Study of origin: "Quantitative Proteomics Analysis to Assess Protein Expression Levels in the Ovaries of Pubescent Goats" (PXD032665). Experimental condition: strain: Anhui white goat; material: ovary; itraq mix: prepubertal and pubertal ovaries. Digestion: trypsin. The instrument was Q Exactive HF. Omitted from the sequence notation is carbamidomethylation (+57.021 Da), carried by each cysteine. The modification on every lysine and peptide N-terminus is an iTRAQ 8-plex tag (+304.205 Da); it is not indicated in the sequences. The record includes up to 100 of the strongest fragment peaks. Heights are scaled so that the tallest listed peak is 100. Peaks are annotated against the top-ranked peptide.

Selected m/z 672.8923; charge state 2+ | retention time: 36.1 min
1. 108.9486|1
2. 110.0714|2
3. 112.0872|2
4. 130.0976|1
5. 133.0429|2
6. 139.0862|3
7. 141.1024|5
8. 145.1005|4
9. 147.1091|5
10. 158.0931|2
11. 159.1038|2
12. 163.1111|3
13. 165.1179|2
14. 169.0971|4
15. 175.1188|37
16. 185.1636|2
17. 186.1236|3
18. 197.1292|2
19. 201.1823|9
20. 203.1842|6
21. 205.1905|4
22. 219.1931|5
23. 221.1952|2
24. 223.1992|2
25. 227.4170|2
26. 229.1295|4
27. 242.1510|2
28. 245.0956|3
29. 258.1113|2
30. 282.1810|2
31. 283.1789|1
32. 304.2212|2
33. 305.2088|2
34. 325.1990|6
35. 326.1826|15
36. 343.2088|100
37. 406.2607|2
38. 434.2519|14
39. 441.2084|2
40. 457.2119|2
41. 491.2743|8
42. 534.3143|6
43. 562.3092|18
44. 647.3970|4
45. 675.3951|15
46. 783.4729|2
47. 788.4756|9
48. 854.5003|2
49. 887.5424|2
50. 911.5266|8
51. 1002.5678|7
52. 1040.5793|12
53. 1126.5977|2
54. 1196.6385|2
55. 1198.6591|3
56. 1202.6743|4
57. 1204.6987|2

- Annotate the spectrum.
  175.1188 = y1; 343.2088 = y3; 783.4729 = y7; 854.5003 = y8; 911.5266 = y9; 434.2519 = b1; 491.2743 = b2; 562.3092 = b3; 675.3951 = b4; 788.4756 = b5; 887.5424 = b6; 1002.5678 = b7; 158.0931 = y1-17; 229.1295 = y2-17; 325.1990 = y3-18; 326.1826 = y3-17; 441.2084 = y4-17; 406.2607 = a1; 534.3143 = a3; 647.3970 = a4; 141.1024 = int(PA-28); 169.0971 = int(PA); 112.0872 = immonium R-17; 305.2088 = tag ion

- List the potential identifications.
  EGAIIVDPAR 99%

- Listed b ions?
  b1, b2, b3, b4, b5, b6 and b7.

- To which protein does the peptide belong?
  Protein unc-45 homolog A (UNC45A, A0A452FHK1), residues 280 to 289.

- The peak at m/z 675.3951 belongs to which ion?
  The m/z 675.3951 peak is b4, meaning the first 4 residues (EGAI), charge 1+.

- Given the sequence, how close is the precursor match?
  A theoretical m/z of 672.8931 puts the error at -1.1 ppm.